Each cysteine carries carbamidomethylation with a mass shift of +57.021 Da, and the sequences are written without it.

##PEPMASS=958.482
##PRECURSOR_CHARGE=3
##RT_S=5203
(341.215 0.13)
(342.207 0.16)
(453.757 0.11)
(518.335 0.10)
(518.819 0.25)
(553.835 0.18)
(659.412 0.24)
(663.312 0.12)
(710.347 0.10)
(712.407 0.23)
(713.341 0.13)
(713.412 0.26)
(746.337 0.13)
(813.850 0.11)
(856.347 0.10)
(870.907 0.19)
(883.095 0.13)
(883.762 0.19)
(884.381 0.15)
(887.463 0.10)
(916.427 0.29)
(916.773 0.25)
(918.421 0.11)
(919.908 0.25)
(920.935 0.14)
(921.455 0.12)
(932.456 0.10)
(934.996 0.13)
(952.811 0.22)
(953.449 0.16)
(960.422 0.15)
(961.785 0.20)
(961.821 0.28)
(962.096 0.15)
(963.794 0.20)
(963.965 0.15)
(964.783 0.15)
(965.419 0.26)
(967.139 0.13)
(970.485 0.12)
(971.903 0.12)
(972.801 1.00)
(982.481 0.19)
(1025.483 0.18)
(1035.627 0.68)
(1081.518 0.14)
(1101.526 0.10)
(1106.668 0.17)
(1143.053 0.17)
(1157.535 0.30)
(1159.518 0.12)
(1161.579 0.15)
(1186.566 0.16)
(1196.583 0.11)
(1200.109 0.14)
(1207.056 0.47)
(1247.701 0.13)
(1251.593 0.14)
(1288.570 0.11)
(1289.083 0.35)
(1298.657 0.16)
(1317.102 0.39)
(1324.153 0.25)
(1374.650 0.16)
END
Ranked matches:
1) LIDGENDDIDGSHSWIAPILPNVINR: 60%
2) none of these: 40%
Precursor neutral mass: 2872.424 Da
Ions assigned: y10^2+ at 553.84, y6 at 712.41, y24^3+ at 883.10, b17^2+ at 919.91, prec-NH3^3+ at 952.81, y9 at 1035.63, b20^2+ at 1081.52, y10 at 1106.67

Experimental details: Sample organism: Adineta vaga. Experimental condition: material: whole animal soluble protein extract. Peptides were generated by digestion with trypsin. Instrument used: timsTOF Pro.